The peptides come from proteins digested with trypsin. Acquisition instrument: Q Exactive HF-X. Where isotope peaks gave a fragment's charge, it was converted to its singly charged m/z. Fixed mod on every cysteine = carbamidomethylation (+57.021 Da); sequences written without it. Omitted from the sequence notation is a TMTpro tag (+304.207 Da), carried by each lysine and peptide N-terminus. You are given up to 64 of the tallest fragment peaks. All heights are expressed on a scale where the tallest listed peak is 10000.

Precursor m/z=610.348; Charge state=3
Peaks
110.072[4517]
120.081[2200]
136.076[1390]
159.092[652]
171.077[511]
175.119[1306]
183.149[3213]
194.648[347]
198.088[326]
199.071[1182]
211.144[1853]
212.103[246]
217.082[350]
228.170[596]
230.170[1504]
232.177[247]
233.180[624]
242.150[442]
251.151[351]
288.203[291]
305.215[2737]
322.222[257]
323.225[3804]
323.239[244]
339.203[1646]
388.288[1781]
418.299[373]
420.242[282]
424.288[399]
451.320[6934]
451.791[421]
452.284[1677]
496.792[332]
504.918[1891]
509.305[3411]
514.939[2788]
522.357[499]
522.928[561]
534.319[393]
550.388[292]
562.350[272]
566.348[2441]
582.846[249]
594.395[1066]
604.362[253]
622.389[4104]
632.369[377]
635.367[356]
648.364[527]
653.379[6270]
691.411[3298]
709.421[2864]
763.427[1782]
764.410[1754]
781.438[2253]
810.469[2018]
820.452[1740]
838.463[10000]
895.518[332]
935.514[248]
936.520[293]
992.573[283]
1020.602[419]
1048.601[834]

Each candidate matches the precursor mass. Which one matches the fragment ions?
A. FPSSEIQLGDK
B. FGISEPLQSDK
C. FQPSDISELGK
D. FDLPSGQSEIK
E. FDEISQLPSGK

B (FGISEPLQSDK).

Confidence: 0.99
Labelled peaks: imm. F 120.081, int. PL-28 183.149, int. SE-18 199.071, int. PL 211.144, int. SE 217.082, int. LQ 242.150, tag ion 305.215, int. PLQ 339.203, a1 424.288, y1 451.320, b1 452.284, b2 509.305, y2 566.348, a3 594.395, b3 622.389, y3-18 635.367, y3 653.379, b4-18 691.411, b4 709.421, y4-18 763.427, y4-17 764.410, y4 781.438, a5 810.469, b5-18 820.452, b5 838.463, b6 935.514, b6 isotope 936.520, a7 1020.602, b7 1048.601